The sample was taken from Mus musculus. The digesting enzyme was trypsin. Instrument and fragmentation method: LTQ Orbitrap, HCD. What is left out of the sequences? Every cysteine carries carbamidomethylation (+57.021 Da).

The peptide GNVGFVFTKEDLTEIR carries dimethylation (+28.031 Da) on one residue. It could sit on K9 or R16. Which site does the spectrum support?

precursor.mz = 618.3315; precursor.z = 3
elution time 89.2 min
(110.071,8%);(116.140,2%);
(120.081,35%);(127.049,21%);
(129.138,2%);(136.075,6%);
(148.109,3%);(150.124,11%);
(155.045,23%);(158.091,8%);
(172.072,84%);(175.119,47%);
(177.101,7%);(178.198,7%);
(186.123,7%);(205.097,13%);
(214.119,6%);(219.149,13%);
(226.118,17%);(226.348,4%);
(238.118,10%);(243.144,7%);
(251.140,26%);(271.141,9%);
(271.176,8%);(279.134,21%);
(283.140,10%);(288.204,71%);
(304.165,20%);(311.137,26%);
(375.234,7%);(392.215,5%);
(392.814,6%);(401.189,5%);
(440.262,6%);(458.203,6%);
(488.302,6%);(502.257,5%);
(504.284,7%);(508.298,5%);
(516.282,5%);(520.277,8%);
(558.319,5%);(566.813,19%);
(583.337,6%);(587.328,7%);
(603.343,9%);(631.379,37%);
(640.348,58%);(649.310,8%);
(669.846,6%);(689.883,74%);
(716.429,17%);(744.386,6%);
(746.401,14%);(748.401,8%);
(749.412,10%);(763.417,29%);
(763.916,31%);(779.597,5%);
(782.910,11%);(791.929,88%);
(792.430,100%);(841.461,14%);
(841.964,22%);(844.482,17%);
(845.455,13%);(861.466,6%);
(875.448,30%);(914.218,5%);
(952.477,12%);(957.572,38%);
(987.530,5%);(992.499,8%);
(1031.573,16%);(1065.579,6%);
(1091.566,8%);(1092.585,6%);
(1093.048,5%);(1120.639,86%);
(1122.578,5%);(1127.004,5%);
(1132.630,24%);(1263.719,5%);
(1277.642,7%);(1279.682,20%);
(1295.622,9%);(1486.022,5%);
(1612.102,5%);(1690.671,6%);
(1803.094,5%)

The observation of y1 at 175.119, y2 at 288.204 and y5 at 631.379 is consistent with K9 and inconsistent with R16. GNVGFVFTK[Dimethyl]EDLTEIR, with K9 as the site.

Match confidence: probable, 90%
Ions assigned:
- 120.08: immonium F
- 155.05: b2-NH3
- 158.09: y1-NH3
- 172.07: b2
- 175.12: y1
- 177.10: internal GF-CO
- 186.12: internal NV-CO
- 205.10: internal GF
- 214.12: internal NV
- 243.14: a3
- 251.14: y4-NH3++
- 271.14: b3
- 271.18: y2-NH3
- 288.20: y2
- 304.17: internal VGF
- 311.14: b4-NH3
- 458.20: b5-NH3
- 566.81: y9++
- 631.38: y5
- 640.35: y10++
- 689.88: y11++
- 746.40: y6
- 763.42: y12++
- 763.92: y12++ 13C
- 791.93: y13++
- 792.43: y13++ 13C
- 841.46: y14++
- 841.96: y14++ 13C
- 875.45: y7
- 1031.57: y8
- 1132.63: y9
- 1279.68: y10